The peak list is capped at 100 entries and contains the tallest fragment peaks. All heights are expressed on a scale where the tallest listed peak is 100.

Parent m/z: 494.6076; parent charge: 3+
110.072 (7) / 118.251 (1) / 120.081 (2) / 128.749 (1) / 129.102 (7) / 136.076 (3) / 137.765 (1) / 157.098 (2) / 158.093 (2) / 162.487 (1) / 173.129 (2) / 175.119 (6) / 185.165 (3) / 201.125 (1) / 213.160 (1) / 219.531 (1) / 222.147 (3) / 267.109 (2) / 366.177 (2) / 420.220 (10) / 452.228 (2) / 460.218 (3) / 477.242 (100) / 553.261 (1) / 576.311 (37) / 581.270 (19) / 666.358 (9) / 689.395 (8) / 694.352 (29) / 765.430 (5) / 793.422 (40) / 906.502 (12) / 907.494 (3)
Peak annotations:
* 110.07 = imm(H)
* 129.10 = internal VG-CO
* 157.10 = internal VG
* 158.09 = y1-NH3
* 175.12 = y1
* 185.17 = internal IV-CO
* 213.16 = internal IV
* 267.11 = internal HE
* 366.18 = internal VHE
* 420.22 = y4
* 452.23 = b4
* 460.22 = y5-NH3
* 477.24 = y5
* 576.31 = y6
* 581.27 = b5
* 666.36 = a6
* 689.40 = y7
* 694.35 = b6
* 765.43 = a7
* 793.42 = b7
* 906.50 = b8
Putative IDs: {"SQVHEIVLVGGSTR": "near certain"}
Mods: none
Elemental formula: C63H108N20O21
Share of listed intensity explained: 93%
Cleavages seen: 8 of 13
Protein match: Heat shock protein 70 (SMACR_08900, A0A8S8ZGZ7)
Location: 327-340
Taxon: Sordaria macrospora
Residues the ladder does not order: S1-H4, G11-T13

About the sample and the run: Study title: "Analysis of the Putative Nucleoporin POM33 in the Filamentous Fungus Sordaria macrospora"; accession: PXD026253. This one is from Sordaria macrospora. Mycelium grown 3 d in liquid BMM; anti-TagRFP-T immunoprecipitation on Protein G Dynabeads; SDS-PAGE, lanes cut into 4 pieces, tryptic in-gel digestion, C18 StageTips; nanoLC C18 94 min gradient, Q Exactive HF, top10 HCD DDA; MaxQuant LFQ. Protein cleavage by trypsin. Mass spectrometer: Q Exactive HF. Peaks come from MaxQuant's processed lists, in which most multiply charged fragments are given as 1+.